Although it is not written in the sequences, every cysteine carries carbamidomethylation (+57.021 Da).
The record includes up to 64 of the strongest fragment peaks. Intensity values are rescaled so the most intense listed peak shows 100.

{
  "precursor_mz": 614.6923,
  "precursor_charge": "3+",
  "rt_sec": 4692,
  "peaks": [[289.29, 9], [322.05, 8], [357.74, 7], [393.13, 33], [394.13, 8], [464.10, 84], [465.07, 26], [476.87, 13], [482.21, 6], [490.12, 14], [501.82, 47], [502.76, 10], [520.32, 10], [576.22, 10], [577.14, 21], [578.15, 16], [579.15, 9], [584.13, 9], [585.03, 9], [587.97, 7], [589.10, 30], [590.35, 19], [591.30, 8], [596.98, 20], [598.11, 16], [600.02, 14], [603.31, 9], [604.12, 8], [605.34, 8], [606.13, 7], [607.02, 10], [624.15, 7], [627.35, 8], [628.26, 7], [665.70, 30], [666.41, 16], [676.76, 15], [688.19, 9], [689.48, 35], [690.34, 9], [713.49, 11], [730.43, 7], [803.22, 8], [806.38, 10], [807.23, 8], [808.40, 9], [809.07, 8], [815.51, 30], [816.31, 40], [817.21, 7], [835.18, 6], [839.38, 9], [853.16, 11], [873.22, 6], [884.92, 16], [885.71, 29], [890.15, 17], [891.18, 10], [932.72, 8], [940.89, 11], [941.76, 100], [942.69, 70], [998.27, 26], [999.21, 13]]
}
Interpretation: VIGIVSGVAGVSDVVETLK
ID confidence: 0.99
Other candidates: none
Chemical formula: C82H144N20O27; Precursor mass error: +2.2 ppm; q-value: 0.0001; Order not shown by the fragments: V1-I2, G3-I4, S6-G10, E16-K19
Ions assigned: 464.10 b5-H2O, 815.51 y17++, 589.10 y5, 465.07 b5-H2O 13C, 890.15 y8, 676.76 b15++, 490.12 y4, 476.87 b11++, 853.16 b10, 891.18 y8 13C, 520.32 b12++, 688.19 y6, 803.22 y7, 627.35 b14++, 730.43 y15++, 873.22 y8-NH3, 482.21 b5

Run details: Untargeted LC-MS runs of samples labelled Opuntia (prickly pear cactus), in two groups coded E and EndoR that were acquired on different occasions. The digesting enzyme was trypsin. Fragment ions were generated by CID. Fragment m/z values are accurate only to about 0.5.